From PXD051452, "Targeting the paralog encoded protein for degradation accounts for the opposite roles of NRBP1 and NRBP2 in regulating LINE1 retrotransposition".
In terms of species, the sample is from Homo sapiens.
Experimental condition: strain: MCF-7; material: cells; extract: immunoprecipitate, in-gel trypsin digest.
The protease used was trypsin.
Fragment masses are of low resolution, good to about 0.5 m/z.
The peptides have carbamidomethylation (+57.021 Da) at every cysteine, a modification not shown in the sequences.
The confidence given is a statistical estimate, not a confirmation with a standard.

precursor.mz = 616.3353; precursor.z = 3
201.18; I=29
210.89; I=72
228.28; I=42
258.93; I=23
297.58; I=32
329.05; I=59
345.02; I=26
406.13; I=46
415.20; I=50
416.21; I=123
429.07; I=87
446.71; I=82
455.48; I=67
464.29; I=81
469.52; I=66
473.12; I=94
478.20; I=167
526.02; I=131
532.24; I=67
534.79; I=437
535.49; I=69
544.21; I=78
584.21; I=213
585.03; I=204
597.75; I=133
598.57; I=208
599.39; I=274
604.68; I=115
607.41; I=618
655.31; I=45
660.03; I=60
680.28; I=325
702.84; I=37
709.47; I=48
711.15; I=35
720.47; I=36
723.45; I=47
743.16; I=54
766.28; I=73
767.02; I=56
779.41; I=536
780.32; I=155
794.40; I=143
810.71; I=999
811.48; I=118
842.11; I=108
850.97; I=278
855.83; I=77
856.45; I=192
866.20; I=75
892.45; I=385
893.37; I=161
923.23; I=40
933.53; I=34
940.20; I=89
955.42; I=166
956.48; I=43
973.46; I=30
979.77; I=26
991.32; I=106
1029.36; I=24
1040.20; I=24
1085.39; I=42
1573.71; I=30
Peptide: KVQSDGQIVLVDDW[Trp->Kynurenin]IK
Confidence: 85%
Runners-up: something else (15%)
Modifications: oxidation to kynurenine on W14 | Elemental formula: C82H135N21O27 | Monoisotopic mass: 1845.9836 Da | Precursor error: +0.2 ppm | Explained intensity: 56% | Bond coverage: 7 of 15 | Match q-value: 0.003 | Measured neutral mass: 1845.984 Da | Order not fixed by the main ion series: K1-V2, Q3-S4, D5-I8, D12-W14, I15-K16
Fragment annotation:
228.28,b2
415.20,a4
429.07,b8²⁺
446.71,y7²⁺
478.20,b9²⁺
526.02,b10-H2O²⁺
534.79,b10²⁺
584.21,b11²⁺
680.28,y5
702.84,y12²⁺
779.41,y6
780.32,y6 iso1
794.40,b14²⁺
810.71,y14²⁺
842.11,b15-H2O²⁺
850.97,b15²⁺ or y15-H2O²⁺
856.45,b8
892.45,y7
893.37,y7 iso1
955.42,b9
956.48,b9 iso1